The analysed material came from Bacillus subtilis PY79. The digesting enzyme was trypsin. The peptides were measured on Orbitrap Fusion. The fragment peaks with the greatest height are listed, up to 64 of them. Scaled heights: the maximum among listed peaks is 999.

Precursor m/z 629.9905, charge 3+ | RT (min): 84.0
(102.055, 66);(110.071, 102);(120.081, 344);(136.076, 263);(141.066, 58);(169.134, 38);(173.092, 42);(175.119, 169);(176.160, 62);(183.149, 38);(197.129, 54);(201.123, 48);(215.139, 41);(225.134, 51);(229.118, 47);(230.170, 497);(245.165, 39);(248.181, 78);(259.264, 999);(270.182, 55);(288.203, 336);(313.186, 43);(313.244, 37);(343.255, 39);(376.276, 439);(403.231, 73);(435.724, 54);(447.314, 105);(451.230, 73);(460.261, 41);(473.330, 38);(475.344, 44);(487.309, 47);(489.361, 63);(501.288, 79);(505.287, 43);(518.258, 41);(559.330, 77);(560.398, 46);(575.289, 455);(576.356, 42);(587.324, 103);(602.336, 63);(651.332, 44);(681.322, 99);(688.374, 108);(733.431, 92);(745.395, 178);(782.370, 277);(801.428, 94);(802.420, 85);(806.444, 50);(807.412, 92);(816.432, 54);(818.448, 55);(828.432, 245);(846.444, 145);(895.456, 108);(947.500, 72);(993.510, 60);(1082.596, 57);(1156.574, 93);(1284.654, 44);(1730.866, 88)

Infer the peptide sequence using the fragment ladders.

A neutral mass of 1886.950 Da follows from the precursor at m/z 629.9905 with charge 3+.

The y ladder begins at 19.018 (water plus a proton) and is read from the C-terminus:
y1 175.119: +156.101 = R
y2 288.203: +113.084 = L/I
y3 403.231: +115.028 = D
y4 518.258: +115.027 = D
y5 681.322: +163.064 = Y
y6 782.370: +101.048 = T
y7 895.456: +113.086 = L/I
Going from the last y ion to the whole peptide (MH+): 992.50 = an unread stretch

Here is the b series, read from the N-terminus and starting from a proton (1.007):
b2 460.261: +459.254 = possibly E + T, or M + V, after taking off the terminal +229.16 (order not shown)
b3 575.289: +115.028 = D
b4 688.374: +113.085 = L/I
b5 745.395: +57.021 = G
b6 846.444: +101.049 = T
b7 993.510: +147.066 = F

Result: <459.254>DLGTFLTYDDLR, incomplete where a mass is shown. L = Leu or Ile.

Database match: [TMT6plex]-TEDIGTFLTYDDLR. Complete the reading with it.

The gap of 459.254 is [TMT6plex]-TE, calculated 459.253.
Its calculated mass is 1886.946 Da, and the precursor gives 1886.950.

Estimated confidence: 0.99
Assigned peaks:
immonium E	102.055
immonium F	120.081
immonium Y	136.076
y1	175.119
tag ion	230.170
y2	288.203
y3	403.231
b2	460.261
y4	518.258
b3	575.289
y5	681.322
b4	688.374
b5	745.395
y6	782.370
a6	818.448
b6-H2O	828.432
b6	846.444
y7	895.456
b7	993.510